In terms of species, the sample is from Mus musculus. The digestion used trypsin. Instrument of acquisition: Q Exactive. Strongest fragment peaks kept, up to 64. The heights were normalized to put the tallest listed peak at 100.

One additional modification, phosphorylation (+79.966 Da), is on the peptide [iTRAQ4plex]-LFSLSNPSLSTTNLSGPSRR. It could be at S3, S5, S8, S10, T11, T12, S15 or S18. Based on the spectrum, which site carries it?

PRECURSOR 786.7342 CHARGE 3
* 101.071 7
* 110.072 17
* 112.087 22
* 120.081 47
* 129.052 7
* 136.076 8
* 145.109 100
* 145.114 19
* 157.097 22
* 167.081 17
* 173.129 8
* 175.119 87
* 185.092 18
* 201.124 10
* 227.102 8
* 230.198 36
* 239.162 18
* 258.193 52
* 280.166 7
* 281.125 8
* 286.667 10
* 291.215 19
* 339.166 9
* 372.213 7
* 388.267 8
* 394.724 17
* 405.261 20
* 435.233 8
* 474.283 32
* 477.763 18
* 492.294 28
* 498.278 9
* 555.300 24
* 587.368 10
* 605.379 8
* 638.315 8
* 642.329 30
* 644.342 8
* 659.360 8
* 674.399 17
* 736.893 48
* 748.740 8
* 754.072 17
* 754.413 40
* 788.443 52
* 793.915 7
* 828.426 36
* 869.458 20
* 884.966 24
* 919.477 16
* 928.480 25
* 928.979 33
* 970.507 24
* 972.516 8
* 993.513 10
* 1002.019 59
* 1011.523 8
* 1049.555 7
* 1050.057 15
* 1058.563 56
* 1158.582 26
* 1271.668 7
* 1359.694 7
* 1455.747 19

b3 at 492.294 and b4 at 605.379 will fit S5 but will not fit S3. Fits S5, not S8: y14(2+) at 736.893 and y15(2+) at 793.915. Modification at S5 explains y14(2+) at 736.893 and y15(2+) at 793.915; modification at S10 does not. Site = S5; peptide = [iTRAQ4plex]-LFSLS[Phospho]NPSLSTTNLSGPSRR.

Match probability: 0.99
Peak annotations: 112.087 Imm-R-17; 120.081 Imm-F; 145.109 cleaved tag; 157.097 PS-28 internal; 167.081 PS-18 internal; 173.129 SL-28 internal; 175.119 y1; 185.092 PS internal; 201.124 SL internal; 230.198 a1; 258.193 b1; 286.667 y5(2+); 405.261 b2; 435.233 y8-17(2+); 474.283 b3-18; 492.294 b3; 498.278 y4-17; 555.300 y5-17; 587.368 b4-18; 605.379 b4; 642.329 y6-17; 659.360 y6; 674.399 b5-98; 736.893 y14(2+); 754.072 prec-98(3+); 754.413 prec-98(3+) isotope; 788.443 b6-98; 793.915 y15(2+); 828.426 y16-98(2+); 869.458 y8-17; 884.966 y17-98(2+); 928.480 y18-98(2+); 928.979 y18-98(2+) isotope; 970.507 y9-17; 1002.019 y19-98(2+); 1158.582 y11-17; 1271.668 y12-17; 1455.747 y14-17